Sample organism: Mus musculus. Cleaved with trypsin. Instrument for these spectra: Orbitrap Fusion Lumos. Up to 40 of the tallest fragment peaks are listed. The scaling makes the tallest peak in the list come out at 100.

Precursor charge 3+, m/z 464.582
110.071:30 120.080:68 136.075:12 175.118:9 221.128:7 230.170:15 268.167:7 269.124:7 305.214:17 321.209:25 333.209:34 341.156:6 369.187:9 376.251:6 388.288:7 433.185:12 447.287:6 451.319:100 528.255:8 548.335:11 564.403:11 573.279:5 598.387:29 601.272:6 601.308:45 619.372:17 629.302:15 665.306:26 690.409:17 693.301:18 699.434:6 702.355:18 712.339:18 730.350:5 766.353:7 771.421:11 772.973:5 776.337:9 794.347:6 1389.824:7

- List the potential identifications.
  - M[Oxidation]ERPYTFK[TMTpro] - 0.98

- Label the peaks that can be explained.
  Imm-F 120.080, Imm-Y 136.075, whole tag 305.214, b3-64 369.187, b3 433.185, y1 451.319, y2 598.387, b5-64 629.302, a5 665.306, b5 693.301, y3 699.434, b6-64 730.350, a6 766.353, b6-18 776.337, b6 794.347

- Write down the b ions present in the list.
  b3, b5 and b6.